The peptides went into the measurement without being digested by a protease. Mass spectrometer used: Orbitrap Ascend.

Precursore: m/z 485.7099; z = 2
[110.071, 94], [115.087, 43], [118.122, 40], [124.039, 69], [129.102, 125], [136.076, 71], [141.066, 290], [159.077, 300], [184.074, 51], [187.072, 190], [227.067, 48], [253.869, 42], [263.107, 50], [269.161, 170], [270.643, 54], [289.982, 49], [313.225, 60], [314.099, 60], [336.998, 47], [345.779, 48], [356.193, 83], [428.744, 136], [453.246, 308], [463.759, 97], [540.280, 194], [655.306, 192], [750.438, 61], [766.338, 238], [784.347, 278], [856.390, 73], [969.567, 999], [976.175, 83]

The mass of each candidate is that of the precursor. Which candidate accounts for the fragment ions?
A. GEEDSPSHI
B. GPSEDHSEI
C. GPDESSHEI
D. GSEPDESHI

Best fit: A

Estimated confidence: very strong, 99%
Peak assignments:
269.161 → y2
356.193 → y3
453.246 → y4
540.280 → y5
270.643 → y5++
655.306 → y6
784.347 → y7
187.072 → b2
766.338 → y7-H2O
159.077 → a2
110.071 → Imm-H